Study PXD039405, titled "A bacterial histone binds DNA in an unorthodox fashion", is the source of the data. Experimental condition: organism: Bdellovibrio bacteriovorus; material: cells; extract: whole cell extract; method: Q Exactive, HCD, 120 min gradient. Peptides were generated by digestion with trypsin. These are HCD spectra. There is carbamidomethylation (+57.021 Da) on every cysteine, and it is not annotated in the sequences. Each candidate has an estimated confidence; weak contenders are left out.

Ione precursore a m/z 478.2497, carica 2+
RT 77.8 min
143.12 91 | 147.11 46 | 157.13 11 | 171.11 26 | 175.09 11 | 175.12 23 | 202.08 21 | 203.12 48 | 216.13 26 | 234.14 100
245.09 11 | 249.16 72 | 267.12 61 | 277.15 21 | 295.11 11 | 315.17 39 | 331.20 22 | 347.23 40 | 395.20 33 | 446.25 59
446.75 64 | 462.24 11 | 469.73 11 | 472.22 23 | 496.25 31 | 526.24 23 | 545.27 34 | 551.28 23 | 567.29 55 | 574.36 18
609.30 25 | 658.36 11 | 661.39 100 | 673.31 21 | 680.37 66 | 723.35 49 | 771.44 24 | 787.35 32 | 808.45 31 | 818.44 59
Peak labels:
* 147.11 = y1
* 216.13 = y2-H2O
* 234.14 = y2
* 267.12 = a2
* 295.11 = b2
* 315.17 = SNL internal
* 331.20 = y6++
* 347.23 = y3
* 446.25 = precursor-CH4SO++
* 446.75 = precursor-CH4SO++ isotope
* 469.73 = precursor-NH3++
* 545.27 = b5-CH4SO
* 574.36 = y5
* 658.36 = b6-CH4SO
* 661.39 = y6
* 808.45 = y7
Proposed peptide: M(ox)FSNLLSK (firm)
Modified residues: oxidation on M1
Share of listed intensity explained: 45%
Bonds covered: 6 of 7
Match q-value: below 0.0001
Source protein: cytochrome-c oxidase (B9G79_06255, A0A1Z3N6X3)
Protein positions: 93-100
Species: Bdellovibrio bacteriovorus